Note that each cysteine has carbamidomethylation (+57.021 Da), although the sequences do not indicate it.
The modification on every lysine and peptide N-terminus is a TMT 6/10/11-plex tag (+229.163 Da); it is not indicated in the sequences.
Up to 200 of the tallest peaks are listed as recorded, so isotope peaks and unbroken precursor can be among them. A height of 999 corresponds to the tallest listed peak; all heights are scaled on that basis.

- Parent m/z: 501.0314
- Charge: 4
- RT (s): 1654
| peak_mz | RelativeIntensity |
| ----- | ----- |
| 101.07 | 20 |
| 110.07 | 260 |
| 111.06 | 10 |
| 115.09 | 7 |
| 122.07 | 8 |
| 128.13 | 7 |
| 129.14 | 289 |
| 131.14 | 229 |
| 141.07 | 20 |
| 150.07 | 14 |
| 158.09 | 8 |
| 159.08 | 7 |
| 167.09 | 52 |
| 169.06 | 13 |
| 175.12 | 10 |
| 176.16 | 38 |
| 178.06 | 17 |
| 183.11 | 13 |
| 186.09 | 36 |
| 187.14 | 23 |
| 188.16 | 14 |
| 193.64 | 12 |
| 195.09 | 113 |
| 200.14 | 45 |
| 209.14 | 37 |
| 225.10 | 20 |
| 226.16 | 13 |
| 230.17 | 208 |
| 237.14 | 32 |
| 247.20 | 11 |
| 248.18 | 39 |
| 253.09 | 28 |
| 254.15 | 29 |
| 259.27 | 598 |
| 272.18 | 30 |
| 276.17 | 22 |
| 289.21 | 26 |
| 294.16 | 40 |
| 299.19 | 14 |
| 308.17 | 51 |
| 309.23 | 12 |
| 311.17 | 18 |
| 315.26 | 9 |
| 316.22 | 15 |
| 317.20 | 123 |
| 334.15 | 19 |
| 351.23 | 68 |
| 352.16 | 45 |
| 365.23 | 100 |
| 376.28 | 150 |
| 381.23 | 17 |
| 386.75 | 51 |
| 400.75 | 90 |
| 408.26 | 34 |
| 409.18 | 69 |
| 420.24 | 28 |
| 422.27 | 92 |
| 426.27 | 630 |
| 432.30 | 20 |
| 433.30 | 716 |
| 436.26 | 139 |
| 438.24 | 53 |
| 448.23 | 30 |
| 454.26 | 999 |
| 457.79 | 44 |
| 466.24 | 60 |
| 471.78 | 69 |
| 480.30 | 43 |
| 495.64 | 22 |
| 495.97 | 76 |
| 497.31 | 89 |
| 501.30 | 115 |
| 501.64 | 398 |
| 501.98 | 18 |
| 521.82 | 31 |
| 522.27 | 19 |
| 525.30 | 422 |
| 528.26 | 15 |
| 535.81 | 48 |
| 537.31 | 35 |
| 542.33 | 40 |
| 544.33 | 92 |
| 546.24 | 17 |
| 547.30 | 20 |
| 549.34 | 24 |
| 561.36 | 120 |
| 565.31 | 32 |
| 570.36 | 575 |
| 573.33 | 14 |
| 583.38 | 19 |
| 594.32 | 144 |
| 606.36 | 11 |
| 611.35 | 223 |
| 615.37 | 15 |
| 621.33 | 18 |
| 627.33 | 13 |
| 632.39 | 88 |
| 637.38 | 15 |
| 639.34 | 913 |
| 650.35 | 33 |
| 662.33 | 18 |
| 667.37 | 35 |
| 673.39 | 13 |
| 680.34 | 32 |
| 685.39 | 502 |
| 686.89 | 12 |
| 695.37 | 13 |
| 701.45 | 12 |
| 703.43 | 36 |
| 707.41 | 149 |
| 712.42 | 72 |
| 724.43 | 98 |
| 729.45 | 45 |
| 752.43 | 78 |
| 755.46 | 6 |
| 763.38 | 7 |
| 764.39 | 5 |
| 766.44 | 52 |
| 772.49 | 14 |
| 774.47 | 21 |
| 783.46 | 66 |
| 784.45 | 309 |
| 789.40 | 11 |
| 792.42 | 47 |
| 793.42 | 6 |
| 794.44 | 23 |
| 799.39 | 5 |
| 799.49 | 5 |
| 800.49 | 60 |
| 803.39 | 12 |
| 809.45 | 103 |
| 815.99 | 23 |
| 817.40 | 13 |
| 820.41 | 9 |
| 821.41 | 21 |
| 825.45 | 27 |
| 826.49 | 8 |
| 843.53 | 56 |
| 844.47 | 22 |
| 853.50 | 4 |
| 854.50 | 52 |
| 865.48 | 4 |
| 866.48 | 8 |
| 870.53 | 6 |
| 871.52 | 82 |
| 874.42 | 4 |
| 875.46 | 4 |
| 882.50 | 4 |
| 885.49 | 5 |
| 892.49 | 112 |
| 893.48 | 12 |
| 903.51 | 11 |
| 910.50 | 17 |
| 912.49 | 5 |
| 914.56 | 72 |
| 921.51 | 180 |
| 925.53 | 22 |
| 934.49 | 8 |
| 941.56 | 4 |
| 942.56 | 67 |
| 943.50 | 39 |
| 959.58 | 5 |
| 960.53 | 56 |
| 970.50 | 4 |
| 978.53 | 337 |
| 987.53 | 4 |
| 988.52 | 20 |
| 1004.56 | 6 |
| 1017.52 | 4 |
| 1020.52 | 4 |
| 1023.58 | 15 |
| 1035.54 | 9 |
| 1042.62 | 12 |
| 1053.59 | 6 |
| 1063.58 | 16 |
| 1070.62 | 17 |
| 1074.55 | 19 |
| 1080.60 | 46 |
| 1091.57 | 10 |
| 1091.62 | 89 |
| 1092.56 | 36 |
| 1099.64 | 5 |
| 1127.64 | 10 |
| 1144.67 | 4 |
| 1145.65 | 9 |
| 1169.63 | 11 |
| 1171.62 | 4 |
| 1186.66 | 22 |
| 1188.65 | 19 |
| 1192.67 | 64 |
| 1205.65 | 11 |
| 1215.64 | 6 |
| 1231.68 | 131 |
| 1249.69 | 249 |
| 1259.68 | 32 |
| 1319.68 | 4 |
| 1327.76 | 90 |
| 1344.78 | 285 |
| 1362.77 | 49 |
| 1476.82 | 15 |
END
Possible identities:
#1 SHANIGTIGHVDHGK	99%
Mods: only the fixed ones
Calculated mass: 2000.0958 Da
Explained intensity: 63%
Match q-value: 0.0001
Neutral mass: 2000.096 Da
Fragment ions:
110.07: imm. H
128.13: tag reporter
129.14: tag reporter
131.14: tag reporter
141.07: int. GT-18
158.09: int. AN-28
159.08: int. GT
167.09: int. GH-28
186.09: int. AN
195.09: int. GH
209.14: int. HV-28
225.10: int. DH-28
230.17: intact tag
237.14: int. HV
253.09: int. DH
254.15: b(3)-18^2+
289.21: a(1)
294.16: int. GHV
308.17: int. IGH
311.17: b(4)-18^2+
317.20: b(1)
352.16: int. HVD
376.28: y(1)
409.18: int. GHVD
426.27: a(2)
433.30: y(2)
454.26: b(2)
497.31: a(3)
525.30: b(3)
570.36: y(3)
611.35: a(4)
621.33: b(4)-18
639.34: b(4)
667.37: y(4)-18
685.39: y(4)
724.43: a(5)
752.43: b(5)
766.44: y(5)-18
784.45: y(5)
792.42: b(6)-17
793.42: b(6)-17 iso1
809.45: b(6)
882.50: a(7)
892.49: b(7)-18
903.51: y(6)-18
910.50: b(7)
921.51: y(6)
960.53: y(7)-18
978.53: y(7)
1023.58: b(8)
1063.58: b(9)-17
1080.60: b(9)
1091.62: y(8)
1192.67: y(9)
1231.68: y(10)-18
1249.69: y(10)
1362.77: y(11)
1476.82: y(12)
Further peaks fit a co-eluting peptide: RLTEAAAQGK, 3+, precursor 501.64. Ions: y(3) 561.36, y(4) 632.39, y(5) 703.43, b(4) 729.45, y(6) 774.47, b(5) 800.49, b(6) 871.52, b(7) 942.56, y(8) 1004.56, b(8) 1070.62, b(9) 1127.64

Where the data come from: Source organism: Bacillus subtilis PY79. Conditions of this sample: strain: PY79; material: mature spores; extract: high pH reversed-phase peptide fraction; fraction: 5. Proteins were proteolysed with trypsin. The peptides were measured on Orbitrap Fusion.